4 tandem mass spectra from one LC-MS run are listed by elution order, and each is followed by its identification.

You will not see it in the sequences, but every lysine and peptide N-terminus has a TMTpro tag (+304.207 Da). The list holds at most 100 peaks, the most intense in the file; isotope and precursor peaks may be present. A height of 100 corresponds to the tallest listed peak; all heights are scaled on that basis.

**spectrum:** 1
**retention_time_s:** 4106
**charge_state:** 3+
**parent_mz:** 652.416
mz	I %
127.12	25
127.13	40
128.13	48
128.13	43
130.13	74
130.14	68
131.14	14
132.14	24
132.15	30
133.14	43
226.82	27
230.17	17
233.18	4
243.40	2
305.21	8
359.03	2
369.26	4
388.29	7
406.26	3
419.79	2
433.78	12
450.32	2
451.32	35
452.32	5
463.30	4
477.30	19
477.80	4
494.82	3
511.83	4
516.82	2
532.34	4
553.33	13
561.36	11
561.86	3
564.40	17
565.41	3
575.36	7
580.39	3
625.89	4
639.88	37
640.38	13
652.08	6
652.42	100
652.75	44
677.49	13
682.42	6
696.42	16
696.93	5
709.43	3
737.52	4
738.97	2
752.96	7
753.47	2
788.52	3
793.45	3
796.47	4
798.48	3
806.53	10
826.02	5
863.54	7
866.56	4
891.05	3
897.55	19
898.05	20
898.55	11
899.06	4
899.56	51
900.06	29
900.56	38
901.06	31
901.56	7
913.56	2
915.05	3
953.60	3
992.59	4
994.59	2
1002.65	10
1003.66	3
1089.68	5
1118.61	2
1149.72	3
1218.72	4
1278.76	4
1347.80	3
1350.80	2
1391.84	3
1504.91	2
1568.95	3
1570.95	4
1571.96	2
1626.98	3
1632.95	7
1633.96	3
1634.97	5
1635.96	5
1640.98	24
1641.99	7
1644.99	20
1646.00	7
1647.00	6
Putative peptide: KESPVELLK - confident, 99%
PTMs: only the fixed ones
Calculated mass: 1954.2284 Da
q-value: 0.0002
Measured neutral mass: 1954.226 Da
Labelled peaks:
652.42: prec 3+
130.13: tag reporter
130.14: tag reporter
128.13: tag reporter
652.75: prec 3+ 13C
133.14: tag reporter
128.13: tag reporter
127.13: tag reporter
639.88: b6 2+
451.32: y1
132.15: tag reporter
127.12: tag reporter
132.14: tag reporter
477.30: b3 2+
564.40: y2
696.42: b7 2+
131.14: tag reporter
640.38: b6 2+ 13C
677.49: y3
433.78: b2 2+
806.53: y4
1002.65: y6
305.21: cleaved tag
752.96: b8 2+
575.36: b5 2+
1089.68: y7
696.93: b7 2+ 13C
452.32: y1 13C
477.80: b3 2+ 13C
1278.76: b6
866.56: b2
1218.72: y8
369.26: b1 2+
737.52: b1
565.41: y2 13C
1391.84: b7
1003.66: y6 13C
788.52: y4-H2O
1149.72: b5
516.82: b4-H2O 2+
753.47: b8 2+ 13C
1504.91: b8

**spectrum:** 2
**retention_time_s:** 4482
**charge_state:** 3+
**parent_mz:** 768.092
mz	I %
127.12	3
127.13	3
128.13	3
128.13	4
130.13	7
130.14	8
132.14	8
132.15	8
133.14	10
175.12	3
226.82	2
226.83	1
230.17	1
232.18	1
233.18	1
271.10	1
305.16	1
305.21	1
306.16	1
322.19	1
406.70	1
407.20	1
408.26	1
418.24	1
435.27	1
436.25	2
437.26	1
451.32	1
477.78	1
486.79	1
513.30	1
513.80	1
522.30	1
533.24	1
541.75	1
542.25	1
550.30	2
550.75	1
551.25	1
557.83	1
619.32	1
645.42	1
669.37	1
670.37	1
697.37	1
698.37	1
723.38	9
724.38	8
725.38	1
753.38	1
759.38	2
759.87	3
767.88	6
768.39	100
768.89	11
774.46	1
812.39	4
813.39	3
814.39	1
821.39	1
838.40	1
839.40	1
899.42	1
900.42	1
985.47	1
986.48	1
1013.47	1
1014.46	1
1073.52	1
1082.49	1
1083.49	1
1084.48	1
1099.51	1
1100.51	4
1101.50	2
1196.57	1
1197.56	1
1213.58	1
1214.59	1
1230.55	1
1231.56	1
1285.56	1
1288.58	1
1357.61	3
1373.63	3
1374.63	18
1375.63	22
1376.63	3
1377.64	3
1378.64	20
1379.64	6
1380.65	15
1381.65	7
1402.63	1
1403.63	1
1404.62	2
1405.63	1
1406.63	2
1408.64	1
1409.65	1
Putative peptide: IINEPTAAALAYGM(ox)DK - fairly confident, 90%
PTMs: oxidation on M14
Calculated mass: 2301.2536 Da
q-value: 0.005
Measured neutral mass: 2301.254 Da
Labelled peaks:
133.14: tag reporter
132.14: tag reporter
130.14: tag reporter
132.15: tag reporter
130.13: tag reporter
128.13: tag reporter
128.13: tag reporter
127.12: tag reporter
127.13: tag reporter
550.30: y7-H2O 2+
986.48: y6-H2O
305.21: cleaved tag
774.46: b4
753.38: y4-NH3
451.32: y1
645.42: b3
Further peaks fit a co-eluting peptide: MNFDSNSLFR, 2+, precursor 767.89. Ions: y1 175.12, y2 322.19, y3 435.27, y4 522.30, b3 697.37, y6 723.38, b4 812.39, y7 838.40, b5 899.42, y8 985.47, b6 1013.47, y9 1099.51, b8 1213.58

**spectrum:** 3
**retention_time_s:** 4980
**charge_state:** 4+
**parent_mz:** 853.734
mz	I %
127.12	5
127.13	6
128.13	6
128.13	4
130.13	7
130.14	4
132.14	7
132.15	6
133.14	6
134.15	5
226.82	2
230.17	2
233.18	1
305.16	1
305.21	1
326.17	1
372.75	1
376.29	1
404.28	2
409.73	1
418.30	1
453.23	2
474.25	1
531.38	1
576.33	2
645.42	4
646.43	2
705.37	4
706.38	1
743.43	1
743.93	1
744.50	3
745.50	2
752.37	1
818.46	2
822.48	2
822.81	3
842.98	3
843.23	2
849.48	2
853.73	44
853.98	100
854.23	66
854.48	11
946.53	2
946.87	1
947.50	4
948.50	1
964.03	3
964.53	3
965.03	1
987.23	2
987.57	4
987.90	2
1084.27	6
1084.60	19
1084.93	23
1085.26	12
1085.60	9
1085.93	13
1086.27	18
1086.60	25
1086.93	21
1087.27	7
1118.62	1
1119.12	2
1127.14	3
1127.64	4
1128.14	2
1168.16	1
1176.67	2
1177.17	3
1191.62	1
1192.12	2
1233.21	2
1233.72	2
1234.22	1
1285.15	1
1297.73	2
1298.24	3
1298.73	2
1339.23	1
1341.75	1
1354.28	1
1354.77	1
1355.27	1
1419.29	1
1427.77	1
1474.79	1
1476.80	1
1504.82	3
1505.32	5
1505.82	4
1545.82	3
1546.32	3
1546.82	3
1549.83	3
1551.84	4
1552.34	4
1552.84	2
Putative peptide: VGDEIEIIGIRPTQKTTVTGIEMFR - confident, 99%
PTMs: only the fixed ones
Calculated mass: 3410.9093 Da
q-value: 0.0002
Measured neutral mass: 3410.907 Da
Labelled peaks:
853.98: prec 4+ 13C
854.23: prec 4+ 13C2
853.73: prec 4+
854.48: prec 4+ 13C3
132.14: tag reporter
130.13: tag reporter
127.13: tag reporter
133.14: tag reporter
128.13: tag reporter
132.15: tag reporter
1505.32: y24 2+ 13C
127.12: tag reporter
134.15: tag reporter
130.14: tag reporter
128.13: tag reporter
947.50: b6
705.37: b4
1505.82: y24 2+ 13C2
987.57: b22 3+ 13C
1177.17: y18 2+ 13C
1298.24: y20 2+ 13C
1504.82: y24 2+
822.81: y19 3+ 13C
1233.72: y19 2+ 13C
576.33: b3
404.28: b1
822.48: y19 3+
1176.67: y18 2+
987.90: b22 3+ 13C2
987.23: b22 3+
453.23: y3
1297.73: y20 2+
1233.21: y19 2+
818.46: b5
1298.73: y20 2+ 13C2
1354.28: y21 2+
1354.77: y21 2+ 13C
948.50: b6 13C
305.21: cleaved tag
1355.27: y21 2+ 13C2
1234.22: y19 2+ 13C2
706.38: b4 13C
1168.16: y18-NH3 2+
752.37: y6
376.29: a1
305.16: y2-NH3

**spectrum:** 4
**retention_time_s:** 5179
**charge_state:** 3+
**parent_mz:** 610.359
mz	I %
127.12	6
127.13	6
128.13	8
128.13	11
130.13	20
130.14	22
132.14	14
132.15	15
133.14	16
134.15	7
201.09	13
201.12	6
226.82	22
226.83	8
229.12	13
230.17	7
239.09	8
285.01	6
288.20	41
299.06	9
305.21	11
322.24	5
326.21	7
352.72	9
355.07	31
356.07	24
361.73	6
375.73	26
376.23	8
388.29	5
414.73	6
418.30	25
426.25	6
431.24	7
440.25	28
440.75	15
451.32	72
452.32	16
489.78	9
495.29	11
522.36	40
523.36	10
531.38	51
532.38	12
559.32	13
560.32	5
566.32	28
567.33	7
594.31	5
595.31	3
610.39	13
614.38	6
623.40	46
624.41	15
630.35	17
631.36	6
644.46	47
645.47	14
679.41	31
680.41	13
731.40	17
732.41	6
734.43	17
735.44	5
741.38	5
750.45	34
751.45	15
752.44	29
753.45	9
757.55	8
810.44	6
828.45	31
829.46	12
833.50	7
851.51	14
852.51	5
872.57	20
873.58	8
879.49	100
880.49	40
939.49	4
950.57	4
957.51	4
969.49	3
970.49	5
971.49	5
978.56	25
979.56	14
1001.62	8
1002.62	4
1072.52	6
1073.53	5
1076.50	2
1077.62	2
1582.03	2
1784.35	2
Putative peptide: LLLLDEPTAGVDIR - confident, 99%
PTMs: only the fixed ones
Calculated mass: 1828.0631 Da
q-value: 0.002
Measured neutral mass: 1828.055 Da
Labelled peaks:
531.38: b2
644.46: b3
288.20: y2
828.45: y8
418.30: b1
130.14: tag reporter
872.57: b5
130.13: tag reporter
630.35: y6
731.40: y7
133.14: tag reporter
132.15: tag reporter
132.14: tag reporter
645.47: b3 13C
559.32: y5
829.46: y8 13C
532.38: b2 13C
128.13: tag reporter
305.21: cleaved tag
757.55: b4
128.13: tag reporter
873.58: b5 13C
1001.62: b6
134.15: tag reporter
127.13: tag reporter
631.36: y6 13C
414.73: y8 2+
1072.52: y10
732.41: y7 13C
810.44: y8-H2O
127.12: tag reporter
1073.53: y10 13C
560.32: y5 13C
939.49: y9-H2O
1002.62: b6 13C

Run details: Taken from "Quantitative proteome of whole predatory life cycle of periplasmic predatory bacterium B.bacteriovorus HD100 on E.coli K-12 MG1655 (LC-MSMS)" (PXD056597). organism=Bdellovibrio bacteriovorus HD100. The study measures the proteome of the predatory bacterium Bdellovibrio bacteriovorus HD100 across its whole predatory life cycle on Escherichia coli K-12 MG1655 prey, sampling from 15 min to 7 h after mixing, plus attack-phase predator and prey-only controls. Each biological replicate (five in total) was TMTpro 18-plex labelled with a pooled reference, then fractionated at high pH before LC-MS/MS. The enzyme used for digestion was trypsin. The data come from Orbitrap Fusion Lumos.